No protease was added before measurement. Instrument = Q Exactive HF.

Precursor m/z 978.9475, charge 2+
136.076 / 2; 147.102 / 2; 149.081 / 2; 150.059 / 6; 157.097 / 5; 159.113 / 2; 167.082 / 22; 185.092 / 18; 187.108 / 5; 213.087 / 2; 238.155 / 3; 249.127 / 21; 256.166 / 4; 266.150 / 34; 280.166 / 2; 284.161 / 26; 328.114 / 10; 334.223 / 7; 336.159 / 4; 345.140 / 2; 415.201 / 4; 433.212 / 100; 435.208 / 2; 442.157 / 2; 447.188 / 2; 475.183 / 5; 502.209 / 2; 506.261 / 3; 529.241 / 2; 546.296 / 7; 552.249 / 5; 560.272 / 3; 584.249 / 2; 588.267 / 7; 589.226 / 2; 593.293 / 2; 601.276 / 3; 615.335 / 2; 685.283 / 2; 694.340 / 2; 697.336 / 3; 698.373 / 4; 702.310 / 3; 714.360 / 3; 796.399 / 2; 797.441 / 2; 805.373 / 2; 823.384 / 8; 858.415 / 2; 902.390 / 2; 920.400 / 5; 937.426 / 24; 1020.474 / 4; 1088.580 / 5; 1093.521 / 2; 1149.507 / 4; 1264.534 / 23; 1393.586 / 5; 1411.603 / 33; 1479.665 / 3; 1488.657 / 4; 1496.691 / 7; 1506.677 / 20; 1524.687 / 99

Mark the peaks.
* 150.059 = y1
* 157.097 = internal PS-CO
* 159.113 = internal SV-CO
* 167.082 = internal PS-H2O
* 185.092 = internal PS
* 187.108 = internal SV
* 213.087 = internal PD
* 249.127 = y2
* 266.150 = internal PSV-H2O
* 284.161 = internal PSV
* 328.114 = internal PDD
* 336.159 = y3
* 345.140 = internal TEN
* 415.201 = y4-H2O
* 433.212 = y4
* 442.157 = internal NPDD
* 475.183 = internal PDDF
* 506.261 = b4
* 546.296 = y5
* 588.267 = internal PDDFL
* 593.293 = b5
* 694.340 = b6
* 805.373 = b7-H2O
* 823.384 = b7
* 920.400 = b8-NH3
* 937.426 = b8
* 1020.474 = y9
* 1149.507 = b10
* 1264.534 = b11
* 1393.586 = b12-H2O
* 1411.603 = b12
* 1496.691 = a13
* 1506.677 = b13-H2O
* 1524.687 = b13

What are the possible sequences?
KTFESTENPDDFLPSVM
Match probability: 0.99

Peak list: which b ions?
b4, b5, b6, b7, b8, b10, b11, b12 and b13.

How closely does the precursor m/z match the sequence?
Theory gives m/z 978.9484; the error is then -0.9 ppm.

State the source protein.
E3 ubiquitin-protein ligase TRIP12 (TRIP12, Q14669, Homo sapiens), residues 1941 to 1957.

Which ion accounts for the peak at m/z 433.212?
The peak at m/z 433.212 is the ion y4, which here means the last 4 residues (PSVM), charge 1+.